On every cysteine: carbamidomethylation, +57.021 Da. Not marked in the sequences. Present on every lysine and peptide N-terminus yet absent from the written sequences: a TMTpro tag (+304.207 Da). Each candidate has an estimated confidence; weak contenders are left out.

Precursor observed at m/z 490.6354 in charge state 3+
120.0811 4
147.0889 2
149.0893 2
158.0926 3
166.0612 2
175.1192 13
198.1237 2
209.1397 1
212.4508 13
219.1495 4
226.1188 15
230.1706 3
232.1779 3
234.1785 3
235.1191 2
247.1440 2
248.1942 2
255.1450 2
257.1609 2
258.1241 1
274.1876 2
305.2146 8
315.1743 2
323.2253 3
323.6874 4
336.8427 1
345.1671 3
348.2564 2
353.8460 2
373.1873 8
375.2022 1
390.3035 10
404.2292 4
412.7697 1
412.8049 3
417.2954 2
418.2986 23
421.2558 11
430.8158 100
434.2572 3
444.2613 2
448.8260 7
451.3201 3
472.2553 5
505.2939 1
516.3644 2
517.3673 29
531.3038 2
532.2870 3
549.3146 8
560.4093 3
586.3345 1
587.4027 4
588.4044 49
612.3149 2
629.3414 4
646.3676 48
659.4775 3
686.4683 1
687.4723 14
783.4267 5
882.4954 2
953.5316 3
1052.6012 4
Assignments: 175.1192 -> y1+, 274.1876 -> y2+, 421.2558 -> y3+, 549.3146 -> y4+, 646.3676 -> y5+, 323.6874 -> y5++, 783.4267 -> y6+, 882.4954 -> y7+, 953.5316 -> y8+, 1052.6012 -> y9+, 418.2986 -> b1+, 517.3673 -> b2+, 588.4044 -> b3+, 687.4723 -> b4+, 412.7697 -> b5++, 158.0926 -> y1-NH3+, 257.1609 -> y2-NH3+, 404.2292 -> y3-NH3+, 531.3038 -> y4-H2O+, 532.2870 -> y4-NH3+, 629.3414 -> y5-NH3+, 315.1743 -> y5-NH3++, 390.3035 -> a1+, 560.4093 -> a3+, 659.4775 -> a4+, 198.1237 -> PQ-CO internal, 219.1495 -> FV-CO internal, 226.1188 -> PQ internal, 235.1191 -> HP internal, 247.1440 -> FV internal, 373.1873 -> PQF internal, 375.2022 -> QFV internal, 472.2553 -> PQFV internal, 120.0811 -> Imm-F, 305.2146 -> intact tag
Top hit: IVAVHPQFVR
Certainty: 99%
Mods: only the fixed ones; Elemental formula: C63[13C]7H113N17[15N]2O15; Calculated mass: 1468.8839 Da; Explained intensity: 64%; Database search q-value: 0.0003

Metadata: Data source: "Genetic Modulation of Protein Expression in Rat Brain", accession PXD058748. Species of origin: Rattus norvegicus. The sample: material: whole brain. The digest was prepared with trypsin. Tandem mass spectra were obtained on Orbitrap Fusion by means of HCD fragmentation.